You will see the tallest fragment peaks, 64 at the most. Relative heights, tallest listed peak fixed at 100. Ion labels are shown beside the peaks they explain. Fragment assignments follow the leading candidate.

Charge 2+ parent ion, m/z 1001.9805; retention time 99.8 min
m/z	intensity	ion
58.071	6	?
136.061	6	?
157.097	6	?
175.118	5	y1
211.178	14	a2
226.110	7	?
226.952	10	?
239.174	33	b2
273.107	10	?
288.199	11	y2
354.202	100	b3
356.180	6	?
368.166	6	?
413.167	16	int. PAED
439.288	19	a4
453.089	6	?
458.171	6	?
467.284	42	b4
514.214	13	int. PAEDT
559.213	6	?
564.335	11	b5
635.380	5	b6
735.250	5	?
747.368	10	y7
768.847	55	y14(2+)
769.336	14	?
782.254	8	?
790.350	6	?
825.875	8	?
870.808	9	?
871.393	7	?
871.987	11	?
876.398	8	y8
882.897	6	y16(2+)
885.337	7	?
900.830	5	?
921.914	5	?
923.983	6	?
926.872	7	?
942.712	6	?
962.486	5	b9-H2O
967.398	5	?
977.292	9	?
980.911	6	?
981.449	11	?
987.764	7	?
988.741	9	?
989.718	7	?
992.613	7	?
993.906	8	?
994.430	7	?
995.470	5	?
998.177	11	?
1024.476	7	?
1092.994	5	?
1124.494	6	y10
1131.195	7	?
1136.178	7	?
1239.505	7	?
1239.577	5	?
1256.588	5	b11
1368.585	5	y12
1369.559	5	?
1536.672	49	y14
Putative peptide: (+26.02)-VLDLPAEDTFESDADALR
Chance of being right: 90%
Runners-up: none
Mods: an acetaldehyde adduct on the N-terminus
Calculated monoisotopic mass: 2001.9531 Da
Precursor error: -3.3 ppm
Share of listed intensity explained: 57%
Cleavages seen: 10 of 17
Protein's organism: Haloferax mediterranei

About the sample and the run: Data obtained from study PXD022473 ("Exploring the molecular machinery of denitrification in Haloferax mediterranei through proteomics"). Sample from Haloferax mediterranei ATCC 33500. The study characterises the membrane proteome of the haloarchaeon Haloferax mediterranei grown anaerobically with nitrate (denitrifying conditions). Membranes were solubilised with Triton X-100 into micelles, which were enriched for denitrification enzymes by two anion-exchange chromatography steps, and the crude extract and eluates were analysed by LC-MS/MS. Recorded for this sample: strain: R-4 (ATCC 33500); material: membrane fraction (detergent micelles); genotype: wild type; treatment: anaerobic with 50 mM nitrate (denitrifying); time: 6 days anaerobic incubation; medium: 20% salt water with 0.5% yeast extract; extract: Triton X-100 solubilised membrane proteins; method: reversed-phase peptide LC, positive ESI QTOF, Auto MS/MS. The digesting enzyme was trypsin. Fragmentation mode: CID.